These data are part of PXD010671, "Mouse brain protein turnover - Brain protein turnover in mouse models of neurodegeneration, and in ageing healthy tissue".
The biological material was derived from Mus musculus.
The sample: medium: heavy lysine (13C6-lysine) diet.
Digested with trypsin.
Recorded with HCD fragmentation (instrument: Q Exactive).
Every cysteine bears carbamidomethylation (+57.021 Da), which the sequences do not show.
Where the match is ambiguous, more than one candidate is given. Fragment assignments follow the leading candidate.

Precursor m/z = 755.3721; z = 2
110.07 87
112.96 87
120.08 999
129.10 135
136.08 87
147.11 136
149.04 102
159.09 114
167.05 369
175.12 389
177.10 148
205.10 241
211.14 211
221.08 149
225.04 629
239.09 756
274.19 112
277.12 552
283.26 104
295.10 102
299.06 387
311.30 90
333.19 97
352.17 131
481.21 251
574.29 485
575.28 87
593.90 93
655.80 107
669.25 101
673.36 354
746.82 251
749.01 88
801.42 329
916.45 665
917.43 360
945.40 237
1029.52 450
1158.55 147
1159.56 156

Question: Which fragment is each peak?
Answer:
175.12 → y1 +R
274.19 → y2 +V
574.29 → y5 +NGE
673.36 → y6 +V
801.42 → y7 +Q
916.45 → y8 +D
1029.52 → y9 +I
205.10 → b2 +GF
352.17 → b3 +F
481.21 → b4 +E
177.10 → a2
277.12 → int. FE
120.08 → imm F

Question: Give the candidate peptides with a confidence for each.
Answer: GFFEIDQVNGEVR
Certainty: near certain

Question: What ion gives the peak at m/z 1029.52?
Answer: The identity of the m/z 1029.52 peak is y9: the last 9 residues (IDQVNGEVR), charge 1+.

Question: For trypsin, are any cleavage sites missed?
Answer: Missed sites: 0.